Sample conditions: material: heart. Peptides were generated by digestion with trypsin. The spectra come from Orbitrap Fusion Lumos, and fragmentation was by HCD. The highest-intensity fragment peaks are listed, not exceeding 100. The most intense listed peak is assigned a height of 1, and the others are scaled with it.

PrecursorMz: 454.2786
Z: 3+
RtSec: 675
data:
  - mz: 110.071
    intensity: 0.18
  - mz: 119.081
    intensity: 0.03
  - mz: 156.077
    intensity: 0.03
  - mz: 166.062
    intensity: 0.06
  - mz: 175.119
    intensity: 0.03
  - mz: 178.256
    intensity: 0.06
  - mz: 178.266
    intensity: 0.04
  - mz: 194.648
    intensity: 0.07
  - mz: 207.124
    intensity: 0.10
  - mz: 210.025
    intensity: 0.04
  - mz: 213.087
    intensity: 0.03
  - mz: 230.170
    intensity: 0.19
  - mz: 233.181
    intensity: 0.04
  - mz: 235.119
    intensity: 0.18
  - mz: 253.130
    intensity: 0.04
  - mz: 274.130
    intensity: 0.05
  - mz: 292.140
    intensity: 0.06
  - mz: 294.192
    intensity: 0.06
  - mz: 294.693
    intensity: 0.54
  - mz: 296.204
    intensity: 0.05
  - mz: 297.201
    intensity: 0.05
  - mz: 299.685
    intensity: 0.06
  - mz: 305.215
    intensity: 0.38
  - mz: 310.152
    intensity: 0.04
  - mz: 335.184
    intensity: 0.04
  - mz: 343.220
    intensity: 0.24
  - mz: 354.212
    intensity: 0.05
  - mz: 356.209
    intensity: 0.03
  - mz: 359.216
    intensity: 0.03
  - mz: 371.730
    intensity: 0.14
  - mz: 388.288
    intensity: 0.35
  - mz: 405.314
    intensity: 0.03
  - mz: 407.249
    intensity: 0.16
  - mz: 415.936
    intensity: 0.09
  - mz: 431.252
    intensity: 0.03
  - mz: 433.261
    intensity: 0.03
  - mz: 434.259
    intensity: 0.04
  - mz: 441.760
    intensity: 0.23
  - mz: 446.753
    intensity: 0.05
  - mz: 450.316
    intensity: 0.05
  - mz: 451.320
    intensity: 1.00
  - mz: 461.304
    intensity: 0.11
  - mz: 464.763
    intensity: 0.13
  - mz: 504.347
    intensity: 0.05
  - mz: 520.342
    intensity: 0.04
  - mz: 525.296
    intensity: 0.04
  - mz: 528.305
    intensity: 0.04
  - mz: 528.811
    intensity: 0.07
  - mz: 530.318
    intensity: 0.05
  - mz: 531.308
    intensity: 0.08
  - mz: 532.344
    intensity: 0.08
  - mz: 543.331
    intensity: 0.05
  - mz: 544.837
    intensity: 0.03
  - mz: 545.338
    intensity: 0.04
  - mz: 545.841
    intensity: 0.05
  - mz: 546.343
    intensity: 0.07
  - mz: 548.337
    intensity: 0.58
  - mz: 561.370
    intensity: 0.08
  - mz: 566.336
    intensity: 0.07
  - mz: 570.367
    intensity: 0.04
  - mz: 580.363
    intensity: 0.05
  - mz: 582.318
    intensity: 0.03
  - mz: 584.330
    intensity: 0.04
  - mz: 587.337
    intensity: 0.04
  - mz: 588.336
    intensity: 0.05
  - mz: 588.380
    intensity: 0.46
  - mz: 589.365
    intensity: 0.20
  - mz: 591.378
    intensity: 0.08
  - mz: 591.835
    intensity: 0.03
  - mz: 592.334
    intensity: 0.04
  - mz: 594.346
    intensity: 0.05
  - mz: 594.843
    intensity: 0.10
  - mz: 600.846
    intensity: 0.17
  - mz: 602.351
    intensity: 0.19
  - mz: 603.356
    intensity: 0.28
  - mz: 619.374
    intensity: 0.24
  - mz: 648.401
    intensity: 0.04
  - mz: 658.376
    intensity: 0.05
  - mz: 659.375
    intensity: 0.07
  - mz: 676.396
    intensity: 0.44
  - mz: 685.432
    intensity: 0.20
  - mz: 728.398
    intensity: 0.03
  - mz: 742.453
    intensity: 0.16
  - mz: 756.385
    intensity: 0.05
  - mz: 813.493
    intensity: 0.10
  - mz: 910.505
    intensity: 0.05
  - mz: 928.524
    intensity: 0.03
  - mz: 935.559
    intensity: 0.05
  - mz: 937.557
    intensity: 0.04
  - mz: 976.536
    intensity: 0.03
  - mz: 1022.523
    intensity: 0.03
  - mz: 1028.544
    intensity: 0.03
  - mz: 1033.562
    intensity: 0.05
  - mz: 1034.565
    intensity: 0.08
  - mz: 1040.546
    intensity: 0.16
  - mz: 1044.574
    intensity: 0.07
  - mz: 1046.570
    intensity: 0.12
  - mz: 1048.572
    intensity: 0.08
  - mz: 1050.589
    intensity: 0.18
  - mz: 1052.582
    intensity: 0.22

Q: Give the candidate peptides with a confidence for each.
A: DK[TMTpro]AGPHK[TMTpro]
Reliability: 95%
Lower-ranked matches: none found

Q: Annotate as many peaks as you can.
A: 110.071: immonium H | 207.124: int PH-28 | 235.119: int PH | 292.140: int GPH | 294.693: y(2)(2+) | 305.215: cleaved tag | 343.220: y(3)(2+) | 371.730: y(4)(2+) | 407.249: y(5)(2+) | 415.936: y(6)(3+) | 446.753: b(6)-18(2+) | 451.320: y(1) | 504.347: int K[TMTpro]A | 520.342: a(2) | 531.308: b(2)-17 | 548.337: b(2) | 561.370: int K[TMTpro]AG | 570.367: y(2)-18 | 588.380: y(2) | 591.378: a(3) | 602.351: b(3)-17 | 619.374: b(3) | 648.401: a(4) | 659.375: b(4)-17 | 676.396: b(4) | 685.432: y(3) | 742.453: y(4) | 813.493: y(5) | 910.505: b(6)